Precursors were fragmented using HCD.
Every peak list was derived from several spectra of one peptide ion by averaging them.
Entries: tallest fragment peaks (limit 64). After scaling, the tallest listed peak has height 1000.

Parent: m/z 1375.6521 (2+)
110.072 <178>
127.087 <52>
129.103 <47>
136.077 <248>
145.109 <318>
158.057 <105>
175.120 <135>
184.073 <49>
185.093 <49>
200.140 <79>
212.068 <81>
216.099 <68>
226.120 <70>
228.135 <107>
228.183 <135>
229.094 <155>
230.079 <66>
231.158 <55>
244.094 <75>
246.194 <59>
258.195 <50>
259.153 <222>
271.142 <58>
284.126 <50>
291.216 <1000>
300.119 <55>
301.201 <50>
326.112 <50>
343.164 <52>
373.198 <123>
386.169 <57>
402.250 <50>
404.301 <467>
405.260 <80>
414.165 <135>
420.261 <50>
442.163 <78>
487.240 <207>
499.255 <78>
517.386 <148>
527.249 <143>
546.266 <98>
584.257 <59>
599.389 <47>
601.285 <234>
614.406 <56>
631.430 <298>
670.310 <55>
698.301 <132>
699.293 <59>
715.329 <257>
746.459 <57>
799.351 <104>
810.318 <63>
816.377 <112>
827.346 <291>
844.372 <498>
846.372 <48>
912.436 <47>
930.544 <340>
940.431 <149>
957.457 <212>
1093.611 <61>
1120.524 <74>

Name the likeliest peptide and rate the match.
(+144.10)-NNNNNEIYYDVC(+57.02)YPSDNLLK(+144.10)
Posterior probability: 99%
Alternative assignments: none

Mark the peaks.
y1 = 291.216; y2 = 404.301; y3 = 517.386; y4 = 631.430; y5 = 746.459; y7 = 930.544; y8 = 1093.611; b1 = 259.153; b2 = 373.198; b3 = 487.240; b4 = 601.285; b5 = 715.329; b6 = 844.372; b7 = 957.457; b8 = 1120.524; y4-NH3 = 614.406; b4-NH3 = 584.257; b5-NH3 = 698.301; b6-NH3 = 827.346; b7-NH3 = 940.431; a1 = 231.158; a6 = 816.377; int(PS) = 185.093; int(NL-CO) = 200.140; int(NE-CO) = 216.099; int(NL) = 228.135; int(NN) = 229.094; int(DN) = 230.079; int(NE) = 244.094; int(PSD) = 300.119; int(DNL) = 343.164; int(PSDN) = 414.165; int(YYD) = 442.163; int(PSDNL) = 527.249; Imm-Y = 136.077; whole tag = 145.109; b5-NH3 13C = 699.293

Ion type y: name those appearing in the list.
y1, y2, y3, y4, y5, y7 and y8.

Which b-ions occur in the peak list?
b1, b2, b3, b4, b5, b6, b7 and b8.

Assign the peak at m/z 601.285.
m/z 601.285 is due to b4, that is, the first 4 residues (NNNN), charge 1+.